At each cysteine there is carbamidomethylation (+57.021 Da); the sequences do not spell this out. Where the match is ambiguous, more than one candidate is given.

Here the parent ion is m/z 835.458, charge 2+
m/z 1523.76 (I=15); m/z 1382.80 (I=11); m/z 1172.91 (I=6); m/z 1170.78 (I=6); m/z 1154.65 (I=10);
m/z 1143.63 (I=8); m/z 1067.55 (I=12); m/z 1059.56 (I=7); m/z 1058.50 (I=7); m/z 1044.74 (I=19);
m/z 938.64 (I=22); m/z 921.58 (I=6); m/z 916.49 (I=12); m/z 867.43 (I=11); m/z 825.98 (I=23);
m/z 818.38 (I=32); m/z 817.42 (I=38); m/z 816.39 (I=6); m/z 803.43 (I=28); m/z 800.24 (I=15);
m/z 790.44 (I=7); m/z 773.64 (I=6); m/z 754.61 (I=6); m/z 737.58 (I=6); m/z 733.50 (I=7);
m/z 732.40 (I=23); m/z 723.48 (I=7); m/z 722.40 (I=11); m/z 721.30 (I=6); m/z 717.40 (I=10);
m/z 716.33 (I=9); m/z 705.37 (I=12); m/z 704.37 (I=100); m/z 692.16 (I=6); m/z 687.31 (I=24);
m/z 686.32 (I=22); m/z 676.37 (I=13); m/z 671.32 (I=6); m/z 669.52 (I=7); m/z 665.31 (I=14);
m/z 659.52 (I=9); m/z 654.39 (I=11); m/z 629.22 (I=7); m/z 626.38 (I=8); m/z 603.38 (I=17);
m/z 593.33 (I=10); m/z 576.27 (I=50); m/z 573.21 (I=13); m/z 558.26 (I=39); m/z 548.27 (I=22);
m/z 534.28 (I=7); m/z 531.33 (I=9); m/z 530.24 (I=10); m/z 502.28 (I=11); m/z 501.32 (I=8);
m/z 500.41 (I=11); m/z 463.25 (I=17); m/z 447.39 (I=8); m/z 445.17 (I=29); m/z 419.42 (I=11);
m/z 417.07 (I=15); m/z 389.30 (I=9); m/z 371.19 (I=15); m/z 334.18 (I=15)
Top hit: NVAELVQLAESQQIK [0.99]
Modified residues: none
Theoretical neutral mass: 1668.9046 Da
Share of listed intensity explained: 21%
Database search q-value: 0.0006
From protein: L-serine dehydratase (HNR31_000800, A0A7W0BXX5)
Taxon: Thermaerobacillus caldiproteolyticus
Observed mass: 1668.901 Da
Residues whose order the peaks leave open: N1-L5, Q12-I14
Fragment matches:
803.43	y7
732.40	y6
938.64	b9
603.38	y5
371.19	y3-NH3
1523.76	b14
1067.55	b10
916.49	y8
867.43	b8
1154.65	b11
626.38	b6
1143.63	y10
733.50	y6 isotope
921.58	b9-NH3
754.61	b7

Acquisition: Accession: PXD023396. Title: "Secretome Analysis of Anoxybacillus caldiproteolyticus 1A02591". The origin of the sample is Thermaerobacillus caldiproteolyticus. The sample: strain: 1A02591; material: culture supernatant (secretome); medium: casein medium (0.3% casein, 0.2% yeast extract, artificial seawater, pH 7.5); time: 12 h growth at 55°C; extract: TCA/acetone precipitated proteins, trypsin digest; genome: JAEILW000000000. Peptides were produced with trypsin as the protease. Spectra were recorded on LTQ Orbitrap Elite using CID fragmentation. Fragments were measured at unit resolution, so match them within 0.5 m/z.